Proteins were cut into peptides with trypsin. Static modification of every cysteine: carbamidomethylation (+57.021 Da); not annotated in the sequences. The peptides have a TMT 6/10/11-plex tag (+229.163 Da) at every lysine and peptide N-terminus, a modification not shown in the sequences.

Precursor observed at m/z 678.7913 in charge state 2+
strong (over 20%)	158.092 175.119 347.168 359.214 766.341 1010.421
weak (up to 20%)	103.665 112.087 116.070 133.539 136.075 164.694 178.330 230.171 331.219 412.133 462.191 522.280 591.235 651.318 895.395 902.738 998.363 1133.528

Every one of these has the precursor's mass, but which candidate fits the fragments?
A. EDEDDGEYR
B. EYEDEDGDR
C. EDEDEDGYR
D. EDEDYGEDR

B, namely EYEDEDGDR.

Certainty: 99%
Assignments: y1 175.119, y3 347.168, b4 766.341, b1 359.214, y1-NH3 158.092, b6 1010.421, y5 591.235, cleaved tag 230.171, a1 331.219, b3 651.318, Y immonium 136.075, y8 998.363, b2 522.280, b5 895.395, R-NH3 immonium 112.087, y4 462.191